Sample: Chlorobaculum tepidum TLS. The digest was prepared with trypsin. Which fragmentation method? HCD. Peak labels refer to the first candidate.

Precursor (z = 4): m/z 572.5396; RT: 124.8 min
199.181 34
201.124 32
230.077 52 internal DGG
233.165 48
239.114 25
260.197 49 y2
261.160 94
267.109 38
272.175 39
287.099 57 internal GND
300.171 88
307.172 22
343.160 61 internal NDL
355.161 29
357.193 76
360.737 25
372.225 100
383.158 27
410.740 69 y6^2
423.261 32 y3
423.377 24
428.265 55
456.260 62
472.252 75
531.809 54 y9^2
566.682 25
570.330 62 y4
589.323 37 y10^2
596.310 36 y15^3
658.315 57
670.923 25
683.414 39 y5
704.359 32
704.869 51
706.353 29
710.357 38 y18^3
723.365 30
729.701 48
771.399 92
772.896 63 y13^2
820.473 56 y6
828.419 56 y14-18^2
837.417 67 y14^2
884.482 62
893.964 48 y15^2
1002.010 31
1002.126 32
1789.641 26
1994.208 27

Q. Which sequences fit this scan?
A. TGNDLIEHTEDGGKHIFYIK (almost certain, 99%)

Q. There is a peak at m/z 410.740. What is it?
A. The m/z 410.740 peak is y6^2, meaning the last 6 residues (HIFYIK), charge 2+.

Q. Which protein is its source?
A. UPF0033 domain-containing protein (CT0847, Q8KE43), residues 57 to 76.